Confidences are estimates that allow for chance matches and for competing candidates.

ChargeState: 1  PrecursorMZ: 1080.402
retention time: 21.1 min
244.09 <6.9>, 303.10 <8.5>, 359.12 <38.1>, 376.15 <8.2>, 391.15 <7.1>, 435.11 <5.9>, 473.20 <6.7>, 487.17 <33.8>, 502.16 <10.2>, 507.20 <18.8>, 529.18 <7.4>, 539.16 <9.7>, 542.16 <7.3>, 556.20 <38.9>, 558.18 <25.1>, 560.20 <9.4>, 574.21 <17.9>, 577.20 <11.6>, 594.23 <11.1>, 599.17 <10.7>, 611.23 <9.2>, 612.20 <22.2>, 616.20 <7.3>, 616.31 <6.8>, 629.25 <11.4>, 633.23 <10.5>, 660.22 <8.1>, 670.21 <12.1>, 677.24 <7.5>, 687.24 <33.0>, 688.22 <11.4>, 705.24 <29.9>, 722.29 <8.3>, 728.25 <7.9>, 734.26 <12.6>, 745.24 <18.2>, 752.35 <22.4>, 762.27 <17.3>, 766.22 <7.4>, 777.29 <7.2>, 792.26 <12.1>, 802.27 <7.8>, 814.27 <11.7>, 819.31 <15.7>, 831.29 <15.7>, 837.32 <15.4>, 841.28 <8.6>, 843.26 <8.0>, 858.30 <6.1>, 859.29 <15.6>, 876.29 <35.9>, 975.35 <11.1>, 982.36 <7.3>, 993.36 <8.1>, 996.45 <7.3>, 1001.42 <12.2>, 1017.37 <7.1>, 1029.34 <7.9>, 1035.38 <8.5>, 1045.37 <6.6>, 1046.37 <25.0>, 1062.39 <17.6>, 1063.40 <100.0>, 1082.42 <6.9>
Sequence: NEDQSMGNW (99%)
Formula: C43H61N13O18S
Bond coverage: 7 of 8
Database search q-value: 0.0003
Source protein: Prelamin-A/C (LMNA, P02545)
Species: Homo sapiens
Order not shown by the fragments: N1-E2
Explained peaks: [(244.09, "b2"), (303.10, "int. MGN"), (359.12, "b3"), (376.15, "y3"), (487.17, "b4"), (507.20, "y4"), (556.20, "b5-H2O"), (574.21, "b5"), (577.20, "y5-NH3"), (594.23, "y5"), (677.24, "a6"), (687.24, "b6-H2O"), (688.22, "b6-NH3"), (705.24, "b6"), (722.29, "y6"), (734.26, "a7"), (745.24, "b7-NH3"), (762.27, "b7"), (819.31, "y7-H2O"), (837.32, "y7"), (858.30, "b8-H2O"), (859.29, "b8-NH3"), (876.29, "b8"), (1062.39, "parent-H2O"), (1063.40, "parent-NH3")]

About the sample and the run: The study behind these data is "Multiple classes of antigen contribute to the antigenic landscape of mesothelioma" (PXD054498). organism=Homo sapiens. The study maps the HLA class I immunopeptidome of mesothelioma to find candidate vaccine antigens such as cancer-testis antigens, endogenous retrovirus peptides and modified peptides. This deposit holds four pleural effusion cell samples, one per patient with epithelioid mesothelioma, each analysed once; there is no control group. Sample details: material: pleural effusion cells; clinical group: epithelioid malignant pleural mesothelioma; extract: HLA class I peptides (W6/32 immunoprecipitation). No protease was used to prepare these peptides. Mass spectrometer: Bruker Daltonics timsTOF series.